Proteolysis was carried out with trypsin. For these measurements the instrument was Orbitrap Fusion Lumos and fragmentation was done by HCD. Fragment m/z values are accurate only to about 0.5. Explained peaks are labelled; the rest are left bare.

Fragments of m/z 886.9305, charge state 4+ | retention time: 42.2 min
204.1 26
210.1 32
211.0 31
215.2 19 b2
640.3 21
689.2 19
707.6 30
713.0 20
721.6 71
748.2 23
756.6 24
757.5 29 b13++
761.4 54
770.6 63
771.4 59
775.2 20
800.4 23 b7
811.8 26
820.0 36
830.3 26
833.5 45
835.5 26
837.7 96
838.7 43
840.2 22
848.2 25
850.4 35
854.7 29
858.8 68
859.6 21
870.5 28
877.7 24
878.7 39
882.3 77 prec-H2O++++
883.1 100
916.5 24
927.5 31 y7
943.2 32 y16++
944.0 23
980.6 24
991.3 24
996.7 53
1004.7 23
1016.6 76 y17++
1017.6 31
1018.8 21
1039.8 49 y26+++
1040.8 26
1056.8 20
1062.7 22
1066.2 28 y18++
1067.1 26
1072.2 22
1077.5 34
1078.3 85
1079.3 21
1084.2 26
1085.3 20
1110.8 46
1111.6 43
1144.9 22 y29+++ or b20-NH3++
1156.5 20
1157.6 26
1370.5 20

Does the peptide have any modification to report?
Negative.

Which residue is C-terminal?
Lysine, K.

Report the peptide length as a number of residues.
Residue count: 30.

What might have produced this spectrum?
LTVDKSRWQEGNVFSCSVMHEALHNHYTQK
Assignment confidence: 99%